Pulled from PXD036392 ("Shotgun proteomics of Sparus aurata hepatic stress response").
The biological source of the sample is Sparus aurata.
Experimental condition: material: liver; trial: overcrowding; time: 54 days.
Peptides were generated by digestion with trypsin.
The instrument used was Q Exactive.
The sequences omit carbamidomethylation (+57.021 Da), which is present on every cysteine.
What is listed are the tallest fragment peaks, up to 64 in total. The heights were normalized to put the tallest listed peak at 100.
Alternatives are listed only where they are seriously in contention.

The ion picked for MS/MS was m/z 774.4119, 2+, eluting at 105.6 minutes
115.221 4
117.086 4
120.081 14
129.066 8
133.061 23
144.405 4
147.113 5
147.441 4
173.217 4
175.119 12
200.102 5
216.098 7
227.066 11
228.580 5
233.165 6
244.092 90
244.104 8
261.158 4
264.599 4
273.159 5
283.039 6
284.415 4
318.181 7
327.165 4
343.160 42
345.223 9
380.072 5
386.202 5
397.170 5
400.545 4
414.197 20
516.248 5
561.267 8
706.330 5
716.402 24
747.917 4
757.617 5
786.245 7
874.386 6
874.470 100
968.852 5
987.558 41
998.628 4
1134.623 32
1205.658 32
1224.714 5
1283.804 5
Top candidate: DQVAFITGGGSGIGLR
Estimated probability: 99%
Calculated mass: 1546.8104 Da; Matched intensity: 75%; Protein's organism: Sparus aurata; Precursor neutral mass: 1546.809 Da; Order not fixed by the main ion series: D1-Q2, T7-G8, G9-I13, G14-L15
Fragment matches: 874.470 y10, 244.092 b2, 343.160 b3, 987.558 y11, 1205.658 y13, 1134.623 y12, 716.402 y8, 414.197 b4, 120.081 imm. F, 175.119 y1, 227.066 b2-17, 345.223 y3, 561.267 b5, 216.098 a2, 318.181 int VAF, 233.165 int FI-28, 397.170 b4-17, 386.202 a4, 261.158 int FI